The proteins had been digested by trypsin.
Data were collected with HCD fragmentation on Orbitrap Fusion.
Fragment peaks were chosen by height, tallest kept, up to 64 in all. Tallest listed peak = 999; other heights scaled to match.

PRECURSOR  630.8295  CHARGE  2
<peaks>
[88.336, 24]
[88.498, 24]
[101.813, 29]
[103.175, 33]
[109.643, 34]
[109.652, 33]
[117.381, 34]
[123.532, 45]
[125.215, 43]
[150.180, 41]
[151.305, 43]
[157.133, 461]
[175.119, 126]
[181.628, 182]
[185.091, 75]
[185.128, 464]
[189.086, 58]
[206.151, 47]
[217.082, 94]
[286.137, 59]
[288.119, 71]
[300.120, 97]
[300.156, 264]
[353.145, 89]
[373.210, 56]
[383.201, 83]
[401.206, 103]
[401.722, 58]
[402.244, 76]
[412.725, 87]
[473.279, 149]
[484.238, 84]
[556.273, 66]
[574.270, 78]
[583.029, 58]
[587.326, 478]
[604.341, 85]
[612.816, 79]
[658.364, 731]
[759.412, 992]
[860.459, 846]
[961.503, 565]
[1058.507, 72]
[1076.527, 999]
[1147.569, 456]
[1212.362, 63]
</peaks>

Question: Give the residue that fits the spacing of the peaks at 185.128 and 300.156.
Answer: For a gap of 115.028, the match is aspartate (D), with residue mass 115.027.

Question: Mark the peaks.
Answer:
mz,ion
157.133,a2
175.119,y1
185.128,b2
189.086,int. DT-CO
217.082,int. DT
288.119,int. ADT
300.156,b3
373.210,a4
401.206,b4
402.244,y3
473.279,y4
484.238,b5-H2O
587.326,y5
658.364,y6
759.412,y7
860.459,y8
961.503,y9
1058.507,y10-H2O
1076.527,y10
1147.569,y11

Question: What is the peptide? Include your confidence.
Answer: IADTTTANAQVR, probability 99%

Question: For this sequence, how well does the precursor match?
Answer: The m/z should be 630.8308 in theory, so the error is -2.0 ppm.